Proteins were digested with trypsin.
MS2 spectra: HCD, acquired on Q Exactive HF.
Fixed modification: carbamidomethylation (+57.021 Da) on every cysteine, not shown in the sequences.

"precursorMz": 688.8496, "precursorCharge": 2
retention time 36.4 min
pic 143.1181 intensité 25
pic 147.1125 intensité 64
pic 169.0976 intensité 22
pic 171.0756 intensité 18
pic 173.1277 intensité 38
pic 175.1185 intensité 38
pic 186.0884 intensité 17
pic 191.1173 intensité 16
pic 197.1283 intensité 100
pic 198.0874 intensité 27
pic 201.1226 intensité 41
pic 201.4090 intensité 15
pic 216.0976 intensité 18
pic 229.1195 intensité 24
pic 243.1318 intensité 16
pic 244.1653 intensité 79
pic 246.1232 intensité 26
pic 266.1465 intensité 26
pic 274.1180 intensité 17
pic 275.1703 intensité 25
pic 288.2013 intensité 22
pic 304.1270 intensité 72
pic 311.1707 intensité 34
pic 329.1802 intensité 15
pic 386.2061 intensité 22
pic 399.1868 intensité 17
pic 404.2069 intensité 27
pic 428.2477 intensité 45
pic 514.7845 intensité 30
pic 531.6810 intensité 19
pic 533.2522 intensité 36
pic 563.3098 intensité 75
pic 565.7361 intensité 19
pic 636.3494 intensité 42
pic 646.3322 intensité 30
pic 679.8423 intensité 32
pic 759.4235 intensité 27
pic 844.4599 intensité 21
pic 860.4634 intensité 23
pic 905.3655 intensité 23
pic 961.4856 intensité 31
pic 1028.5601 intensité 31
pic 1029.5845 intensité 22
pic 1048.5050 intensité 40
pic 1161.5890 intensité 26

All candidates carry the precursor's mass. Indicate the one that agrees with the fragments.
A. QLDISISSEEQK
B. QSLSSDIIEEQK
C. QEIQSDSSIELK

Select B (QSLSSDIIEEQK). The b and y ion matches total 4 for A, 11 for B and 1 for C.

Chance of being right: 0.99
Fragment annotation: 147.1125: y1; 1048.5050: y9; 533.2522: y4; 311.1707: b3-H2O; 679.8423: prec-H2O^2; 961.4856: y8; 646.3322: y5; 198.0874: b2-H2O; 759.4235: y6; 404.2069: y3; 1161.5890: y10; 275.1703: y2; 386.2061: y3-H2O; 216.0976: b2; 399.1868: b4-NH3; 329.1802: b3